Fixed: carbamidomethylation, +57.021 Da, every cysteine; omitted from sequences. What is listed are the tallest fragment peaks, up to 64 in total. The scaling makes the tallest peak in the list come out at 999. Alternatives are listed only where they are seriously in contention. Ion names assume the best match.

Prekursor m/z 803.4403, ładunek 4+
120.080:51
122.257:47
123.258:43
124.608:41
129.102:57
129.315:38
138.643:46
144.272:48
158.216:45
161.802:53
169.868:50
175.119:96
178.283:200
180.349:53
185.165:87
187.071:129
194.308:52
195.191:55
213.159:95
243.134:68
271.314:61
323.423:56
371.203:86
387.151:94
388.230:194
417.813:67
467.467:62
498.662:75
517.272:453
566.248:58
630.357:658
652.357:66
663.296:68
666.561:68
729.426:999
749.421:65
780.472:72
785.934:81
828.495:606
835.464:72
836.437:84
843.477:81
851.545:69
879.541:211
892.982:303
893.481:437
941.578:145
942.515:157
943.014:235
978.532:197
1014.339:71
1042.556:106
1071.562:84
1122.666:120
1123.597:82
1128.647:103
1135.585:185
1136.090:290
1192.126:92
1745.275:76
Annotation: 175.119 [y1] | 185.165 [int. LV-CO] | 187.071 [int. EG] | 213.159 [int. LV] | 243.134 [int. EL] | 371.203 [y3-NH3] | 387.151 [int. DGVD] | 388.230 [y3] | 517.272 [y4] | 630.357 [y5] | 652.357 [b18+++] | 729.426 [y6] | 780.472 [b7] | 785.934 [b14++] | 828.495 [y7] | 835.464 [b15++] | 851.545 [a8] | 879.541 [b8] | 892.982 [b16++] | 893.481 [b16++ isotope] | 941.578 [y8] | 942.515 [b17++] | 943.014 [b17++ isotope] | 1042.556 [b19++] | 1122.666 [b10] | 1135.585 [b21++] | 1136.090 [b21++ isotope] | 1192.126 [b22++]
Suggested sequence: LSNPVRLVKDYLDGVDVAEGELVVLENVR, 0.99
Calculated monoisotopic mass: 3209.7296 Da | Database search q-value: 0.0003 | Observed mass: 3209.732 Da | Residues the ladder does not order: L1-L7, K9-D10, Y11-G14, G20-E21, N27-V28

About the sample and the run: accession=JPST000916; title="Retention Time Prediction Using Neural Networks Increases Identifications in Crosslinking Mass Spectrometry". The origin of the sample is Escherichia coli. Experimental condition: material: Fanconi anaemia monoubiquitin ligase complex; extract: SCX fractionation; fraction: SCX 25 to 28. Enzymatic digestion was performed using trypsin. Recorded on Q Exactive.